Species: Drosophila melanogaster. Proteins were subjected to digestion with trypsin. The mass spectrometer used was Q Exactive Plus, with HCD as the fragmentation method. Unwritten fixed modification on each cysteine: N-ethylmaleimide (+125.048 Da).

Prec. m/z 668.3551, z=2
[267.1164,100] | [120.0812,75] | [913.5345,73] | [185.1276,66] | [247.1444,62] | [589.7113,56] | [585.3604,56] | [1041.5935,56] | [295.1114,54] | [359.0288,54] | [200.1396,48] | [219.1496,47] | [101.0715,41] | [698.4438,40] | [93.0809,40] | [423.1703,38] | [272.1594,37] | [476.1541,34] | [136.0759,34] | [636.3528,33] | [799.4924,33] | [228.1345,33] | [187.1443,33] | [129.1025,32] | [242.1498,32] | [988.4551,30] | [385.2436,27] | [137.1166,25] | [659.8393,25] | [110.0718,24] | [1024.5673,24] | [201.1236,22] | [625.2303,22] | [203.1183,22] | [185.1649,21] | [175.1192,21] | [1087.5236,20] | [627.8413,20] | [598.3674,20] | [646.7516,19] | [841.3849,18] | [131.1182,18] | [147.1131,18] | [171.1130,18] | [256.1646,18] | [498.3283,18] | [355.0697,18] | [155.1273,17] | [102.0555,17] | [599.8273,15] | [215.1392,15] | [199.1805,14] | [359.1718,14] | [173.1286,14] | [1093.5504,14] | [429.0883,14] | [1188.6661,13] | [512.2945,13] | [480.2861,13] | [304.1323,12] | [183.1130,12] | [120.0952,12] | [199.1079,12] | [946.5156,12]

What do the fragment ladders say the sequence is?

Neutral mass 1334.696 Da (precursor m/z 668.3551, 2+).

The y ions, taken from the C-terminus, build up from water plus a proton (19.018):
y1 185.1276: +166.1098 = R(+10.01)
y2 272.1594: +87.0318 = S
y3 385.2436: +113.0842 = L/I
y4 498.3283: +113.0847 = L/I
y5 585.3604: +87.0321 = S
y6 698.4438: +113.0834 = L/I
y7 799.4924: +101.0486 = T
y8 913.5345: +114.0421 = N
y9 1041.5935: +128.0590 = Q
y10 1188.6661: +147.0726 = F
How far from the last y ion to MH+? 147.04 = M(+15.99)

Beginning at a proton (1.007), read the b ions from the N-terminus:
b2 295.1114: +294.1041 = a gap consistent with F + M(+15.99), or M + Y
b3 423.1703: +128.0589 = Q

So the match is M[Oxidation]FQNTLSLLSR[Label:13C(6)15N(4)], and its mass works out to 1334.689 Da. The ladders do not distinguish L from I.

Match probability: 99%
Annotation:
267.1164,a_2
120.0812,immonium F
913.5345,y_8
185.1276,y_1
585.3604,y_5
1041.5935,y_9
295.1114,b_2
101.0715,immonium Q
698.4438,y_6
423.1703,b_3
272.1594,y_2
636.3528,precursor-CH4SO++
799.4924,y_7
385.2436,y_3
659.8393,precursor-NH3++
1024.5673,y_9-NH3
498.3283,y_4
359.1718,b_3-CH4SO
1188.6661,y_10
512.2945,y_9-H2O++